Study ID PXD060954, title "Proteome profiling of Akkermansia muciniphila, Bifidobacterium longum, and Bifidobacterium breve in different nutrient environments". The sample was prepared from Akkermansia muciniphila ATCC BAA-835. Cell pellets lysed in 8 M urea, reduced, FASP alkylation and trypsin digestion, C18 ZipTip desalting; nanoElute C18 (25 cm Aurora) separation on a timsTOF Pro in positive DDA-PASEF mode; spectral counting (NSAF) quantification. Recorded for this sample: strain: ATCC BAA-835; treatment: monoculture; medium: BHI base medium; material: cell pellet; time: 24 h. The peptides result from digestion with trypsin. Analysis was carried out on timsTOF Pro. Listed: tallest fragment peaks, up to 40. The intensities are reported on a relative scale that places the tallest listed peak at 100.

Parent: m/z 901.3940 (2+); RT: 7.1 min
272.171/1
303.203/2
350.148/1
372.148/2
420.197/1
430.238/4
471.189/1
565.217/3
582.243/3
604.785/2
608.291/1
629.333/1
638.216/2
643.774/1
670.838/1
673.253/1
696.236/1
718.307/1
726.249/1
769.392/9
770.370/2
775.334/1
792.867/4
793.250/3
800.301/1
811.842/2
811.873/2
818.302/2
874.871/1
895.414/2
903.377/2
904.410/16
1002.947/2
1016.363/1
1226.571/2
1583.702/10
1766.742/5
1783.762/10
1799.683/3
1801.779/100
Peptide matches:
1. W[+31.9898]NNNQEGGTPQNSAPR | about even, 40%
2. other | about even, 60%
Measured neutral mass: 1800.773 Da
Marked peaks:
  272.171 y2
  430.238 y4
  769.392 y7
  1583.702 y15
  818.302 b6
  1016.363 b9-17
  1801.779 precursor